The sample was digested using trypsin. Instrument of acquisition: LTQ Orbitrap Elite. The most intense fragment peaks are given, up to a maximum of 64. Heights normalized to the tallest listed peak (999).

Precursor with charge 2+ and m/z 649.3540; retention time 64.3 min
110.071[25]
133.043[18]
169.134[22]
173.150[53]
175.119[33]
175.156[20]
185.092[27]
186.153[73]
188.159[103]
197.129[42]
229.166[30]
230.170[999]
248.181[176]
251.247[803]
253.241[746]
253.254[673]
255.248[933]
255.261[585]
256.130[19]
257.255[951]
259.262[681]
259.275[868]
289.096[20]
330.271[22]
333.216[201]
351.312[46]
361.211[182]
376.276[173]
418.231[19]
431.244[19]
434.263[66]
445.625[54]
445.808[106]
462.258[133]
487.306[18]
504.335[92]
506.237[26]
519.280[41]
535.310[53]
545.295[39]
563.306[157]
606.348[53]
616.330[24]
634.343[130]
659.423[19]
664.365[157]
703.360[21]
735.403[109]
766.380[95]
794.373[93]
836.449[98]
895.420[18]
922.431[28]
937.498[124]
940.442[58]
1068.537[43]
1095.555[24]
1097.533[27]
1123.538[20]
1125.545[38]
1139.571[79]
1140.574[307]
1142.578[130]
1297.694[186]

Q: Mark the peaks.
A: 133.043 is immonium C(cam), 230.170 is cleaved tag, 333.216 is a1, 361.211 is b1, 376.276 is y1, 434.263 is a2, 462.258 is b2, 487.306 is y2-NH3, 504.335 is y2, 535.310 is a3, 545.295 is b3-H2O, 563.306 is b3, 606.348 is a4, 616.330 is b4-H2O, 634.343 is b4, 664.365 is y3, 735.403 is y4, 766.380 is a5, 794.373 is b5, 836.449 is y5, 922.431 is b6, 937.498 is y6, 1297.694 is p

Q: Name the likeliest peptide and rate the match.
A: [TMT6plex]-MTTAC[Carbamidomethyl]QK[TMT6plex]
Posterior probability: 99%
Not ruled out: n/a

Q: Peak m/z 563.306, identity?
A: It is b3 at m/z 563.306: the first 3 residues (MTT), charge 1+.

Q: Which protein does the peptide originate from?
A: Mitochondrial import inner membrane translocase subunit (MGAL_10B037066, A0A8B6CF67), residues 29 to 35.